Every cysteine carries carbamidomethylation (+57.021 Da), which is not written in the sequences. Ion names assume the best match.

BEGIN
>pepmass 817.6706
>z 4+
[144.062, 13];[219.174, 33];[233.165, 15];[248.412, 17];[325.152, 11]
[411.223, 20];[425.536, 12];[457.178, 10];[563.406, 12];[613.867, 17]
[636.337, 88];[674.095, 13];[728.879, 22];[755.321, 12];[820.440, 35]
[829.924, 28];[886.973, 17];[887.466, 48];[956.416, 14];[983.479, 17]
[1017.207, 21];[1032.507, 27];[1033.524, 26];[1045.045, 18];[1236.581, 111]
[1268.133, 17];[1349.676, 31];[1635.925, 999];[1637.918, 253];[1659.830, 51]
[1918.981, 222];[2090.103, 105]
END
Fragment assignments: 411.223 is b4; 613.867 is y11^2; 636.337 is b7; 728.879 is y13^2; 829.924 is y15^2; 1032.507 is b11; 1045.045 is y19^2; 1236.581 is b13; 1268.133 is y23^2; 1349.676 is b14; 1918.981 is y17
Putative peptide: IPEAPAGPPSDFGLFLSDDDPKKGIWLEAGK
Probability correct: 0.90
Not ruled out: none found
Monoisotopic mass: 3266.6499 Da; Precursor error: +1.0 ppm; Explained intensity: 26%; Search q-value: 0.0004; Taxon: Homo sapiens

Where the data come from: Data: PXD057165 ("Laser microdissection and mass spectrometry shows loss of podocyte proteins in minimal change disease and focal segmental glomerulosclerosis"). The sample originates from Homo sapiens. Conditions of this sample: material: kidney glomeruli (laser-microdissected, FFPE biopsy); clinical group: primary focal segmental glomerulosclerosis. The sample was digested using trypsin. Acquisition was done on Q Exactive.